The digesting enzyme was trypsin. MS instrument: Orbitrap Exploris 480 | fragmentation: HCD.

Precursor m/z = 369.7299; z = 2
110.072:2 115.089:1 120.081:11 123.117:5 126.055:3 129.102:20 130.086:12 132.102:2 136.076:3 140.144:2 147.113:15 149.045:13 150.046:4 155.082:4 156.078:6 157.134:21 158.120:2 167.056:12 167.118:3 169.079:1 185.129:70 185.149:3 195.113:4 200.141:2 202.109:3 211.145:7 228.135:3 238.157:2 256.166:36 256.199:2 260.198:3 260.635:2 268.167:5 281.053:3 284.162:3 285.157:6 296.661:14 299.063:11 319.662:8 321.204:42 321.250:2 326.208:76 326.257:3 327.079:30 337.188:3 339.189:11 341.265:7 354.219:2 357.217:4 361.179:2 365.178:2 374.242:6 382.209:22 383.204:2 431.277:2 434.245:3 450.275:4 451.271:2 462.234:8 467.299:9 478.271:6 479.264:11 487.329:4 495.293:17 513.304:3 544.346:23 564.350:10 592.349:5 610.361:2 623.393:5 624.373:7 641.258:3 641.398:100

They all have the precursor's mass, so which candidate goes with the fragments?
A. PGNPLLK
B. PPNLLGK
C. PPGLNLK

Answer: C, PPGLNLK.

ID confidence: almost certain, 99%
Ions assigned: 641.398 y6 | 321.204 y6(2+) | 544.346 y5 | 382.209 PGLN internal | 129.102 y1-18 | 495.293 PGLNL internal | 147.113 y1 | 130.086 y1-17 | 479.264 b5 | 564.350 a6 | 462.234 b5-17 | 624.373 y6-17 | 285.157 GLN internal | 374.242 y3 | 592.349 b6 | 268.167 PGL internal | 487.329 y4 | 195.113 b2 | 357.217 y3-17 | 260.198 y2 | 167.118 a2 | 451.271 a5